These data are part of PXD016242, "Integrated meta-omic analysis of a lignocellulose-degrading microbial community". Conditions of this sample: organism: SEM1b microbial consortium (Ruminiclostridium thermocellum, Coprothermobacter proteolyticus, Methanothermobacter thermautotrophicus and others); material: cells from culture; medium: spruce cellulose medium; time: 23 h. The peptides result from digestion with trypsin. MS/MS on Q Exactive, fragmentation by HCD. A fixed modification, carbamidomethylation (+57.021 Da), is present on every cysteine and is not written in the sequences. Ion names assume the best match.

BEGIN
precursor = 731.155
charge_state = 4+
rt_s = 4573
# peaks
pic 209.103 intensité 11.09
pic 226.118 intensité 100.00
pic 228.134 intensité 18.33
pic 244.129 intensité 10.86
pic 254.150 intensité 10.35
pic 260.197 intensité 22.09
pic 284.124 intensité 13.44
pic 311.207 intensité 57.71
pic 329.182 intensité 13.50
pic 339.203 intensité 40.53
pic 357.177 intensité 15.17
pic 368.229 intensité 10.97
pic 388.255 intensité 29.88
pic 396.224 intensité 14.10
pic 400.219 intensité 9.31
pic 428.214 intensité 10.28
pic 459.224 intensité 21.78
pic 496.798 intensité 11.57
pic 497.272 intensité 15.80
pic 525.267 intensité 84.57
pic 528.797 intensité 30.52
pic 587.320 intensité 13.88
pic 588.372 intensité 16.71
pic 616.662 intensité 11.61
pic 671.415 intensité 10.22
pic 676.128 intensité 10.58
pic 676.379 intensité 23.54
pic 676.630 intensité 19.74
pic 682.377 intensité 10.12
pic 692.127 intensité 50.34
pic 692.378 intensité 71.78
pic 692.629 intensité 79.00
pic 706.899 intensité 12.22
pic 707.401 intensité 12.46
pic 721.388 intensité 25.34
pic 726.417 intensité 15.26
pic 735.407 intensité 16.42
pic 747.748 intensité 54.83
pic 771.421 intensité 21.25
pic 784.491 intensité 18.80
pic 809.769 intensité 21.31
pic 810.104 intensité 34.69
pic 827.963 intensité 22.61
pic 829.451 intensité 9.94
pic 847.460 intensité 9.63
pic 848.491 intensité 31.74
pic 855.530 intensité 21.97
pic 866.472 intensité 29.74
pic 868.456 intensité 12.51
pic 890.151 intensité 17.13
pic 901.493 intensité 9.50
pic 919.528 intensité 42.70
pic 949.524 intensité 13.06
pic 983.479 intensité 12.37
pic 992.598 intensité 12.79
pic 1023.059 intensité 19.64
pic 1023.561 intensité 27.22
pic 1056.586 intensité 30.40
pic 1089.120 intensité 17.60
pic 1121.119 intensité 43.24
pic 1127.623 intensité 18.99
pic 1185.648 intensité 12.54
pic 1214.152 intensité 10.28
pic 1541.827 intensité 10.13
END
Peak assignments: 260.197 y2 +IK, 388.255 y4 +GA, 588.372 y6 +SI, 735.407 y7 +M[Oxidation], 848.491 y8 +L, 919.528 y9 +A, 1056.586 y10 +H, 528.797 y10++, 1127.623 y11 +A, 706.899 y14++ +ATL, 1541.827 y15 +Q[Deamidated], 771.421 y15++, 827.963 y16++ +L, 949.524 y18++ +DK, 1023.059 y19++ +F, 682.377 y19+++, 1121.119 y21++ +PV, 747.748 y21+++, 1185.648 y22++ +E, 1214.152 y23++ +G, 809.769 y23+++, 847.460 y24+++ +L, 866.472 y25+++ +G, 890.151 y26+++ +A, 692.127 y27++++ +P, 254.150 b3 +GVP, 784.491 y8-CH4SO, 855.530 y9-CH4SO, 496.798 y10-CH4SO++, 1089.120 y21-CH4SO++, 226.118 int(PAG), 228.134 int(GLG), 284.124 int(GEP), 329.182 int(SIGA), 339.203 int(PAGL), 357.177 int(GLGE), 396.224 int(PAGLG), 459.224 int(PVFD), 525.267 int(PAGLGE), 587.320 int(PVFDK), 692.378 y27++++ isotope, 692.629 y27++++ 2nd isotope, 707.401 y14++ isotope, 810.104 y23+++ isotope, 1023.561 y19++ isotope
Rank 1: GVPAGLGEPVFDKLQ[Deamidated]ATLAHALM[Oxidation]SIGAIK
Assignment confidence: high, 98%
Mods: deamidation on Q15 and oxidation on M23; Chemical formula: C132H217N33O39S; Calculated mass: 2920.5732 Da; Share of listed intensity explained: 81%; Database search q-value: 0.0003; Source protein: Chorismate synthase (aroC, A3DDD8); Location: 236-264; Protein's organism: Acetivibrio thermocellus